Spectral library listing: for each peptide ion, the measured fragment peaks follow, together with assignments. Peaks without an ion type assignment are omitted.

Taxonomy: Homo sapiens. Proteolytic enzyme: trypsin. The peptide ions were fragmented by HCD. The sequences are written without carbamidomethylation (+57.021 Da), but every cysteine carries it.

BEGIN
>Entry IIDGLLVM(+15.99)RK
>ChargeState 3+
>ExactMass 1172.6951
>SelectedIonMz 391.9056
129.102 -> I=0.04 [y1-18]
143.118 -> I=0.11 [GL-28 internal]
145.061 -> I=0.04 [DG-28 internal]
147.113 -> I=0.03 [y1]
171.112 -> I=0.04 [GL internal]
173.055 -> I=0.10 [DG internal]
199.181 -> I=0.95 [a2]
201.123 -> I=0.15 [ID-28 internal]
227.176 -> I=0.18 [b2]
229.118 -> I=0.23 [ID internal]
275.162 -> I=0.06 [y4(2+)]
284.197 -> I=0.05 [GLL internal]
286.140 -> I=0.89 [IDG internal]
286.187 -> I=0.03 [y2-17]
299.705 -> I=0.06 [y5-64(2+)]
303.215 -> I=0.08 [y2]
331.705 -> I=0.33 [y5(2+)]
356.248 -> I=0.05 [y6-64(2+)]
371.229 -> I=0.14 [a4]
384.758 -> I=0.15 [y7-64(2+)]
386.250 -> I=0.11 [y3-64]
388.247 -> I=0.17 [y6(2+)]
399.224 -> I=0.27 [b4]
416.758 -> I=0.50 [y7(2+)]
433.223 -> I=0.02 [y3-17]
442.271 -> I=0.31 [y8-64(2+)]
450.249 -> I=0.34 [y3]
465.265 -> I=0.09 [y8-18(2+)]
474.271 -> I=1.00 [y8(2+)]
485.319 -> I=0.42 [y4-64]
498.813 -> I=0.17 [y9-64(2+)]
512.307 -> I=0.05 [b5]
521.805 -> I=0.05 [y9-18(2+)]
530.813 -> I=0.63 [y9(2+)]
532.296 -> I=0.04 [y4-17]
549.318 -> I=0.74 [y4]
598.404 -> I=0.43 [y5-64]
645.381 -> I=0.03 [y5-17]
662.402 -> I=0.83 [y5]
711.489 -> I=0.06 [y6-64]
768.511 -> I=0.12 [y7-64]
775.486 -> I=0.07 [y6]
832.507 -> I=0.26 [y7]
883.537 -> I=0.20 [y8-64]
947.535 -> I=0.39 [y8]
END
Confidence: 99%

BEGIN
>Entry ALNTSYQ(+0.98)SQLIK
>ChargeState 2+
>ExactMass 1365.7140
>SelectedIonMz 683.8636
129.102 -> I=0.06 [y1-18]
130.086 -> I=0.13 [y1-17]
136.076 -> I=0.06 [imm. Y]
147.113 -> I=0.29 [y1]
157.134 -> I=0.99 [a2]
185.128 -> I=0.55 [b2]
188.103 -> I=0.18 [NT-28 internal]
198.088 -> I=0.10 [NT-18 internal]
216.098 -> I=0.40 [NT internal]
228.134 -> I=0.10 [LN internal]
260.197 -> I=0.15 [y2]
293.113 -> I=0.03 [YQ(+0.98) internal]
299.172 -> I=0.21 [b3]
329.181 -> I=0.10 [LNT internal]
373.281 -> I=0.12 [y3]
380.145 -> I=0.05 [SYQ(+0.98) internal]
382.208 -> I=0.07 [b4-18]
400.218 -> I=0.08 [b4]
469.238 -> I=0.08 [b5-18]
501.340 -> I=0.08 [y4]
525.778 -> I=0.07 [y9-18(2+)]
582.798 -> I=0.29 [y10-18(2+)]
583.296 -> I=0.29 [y10-17(2+)]
588.371 -> I=0.33 [y5]
632.305 -> I=0.03 [b6-18]
639.836 -> I=0.06 [y11-17(2+)]
674.858 -> I=0.07 [precursor-18(2+)]
675.358 -> I=0.10 [precursor-17(2+)]
699.403 -> I=0.03 [y6-18]
717.416 -> I=0.41 [y6]
880.476 -> I=0.78 [y7]
949.502 -> I=0.07 [y8-18]
967.509 -> I=1.00 [y8]
1050.540 -> I=0.05 [y9-18]
1068.559 -> I=0.52 [y9]
1164.594 -> I=0.13 [y10-18]
1165.582 -> I=0.21 [y10-17]
1182.601 -> I=0.51 [y10]
END
Confidence: 99%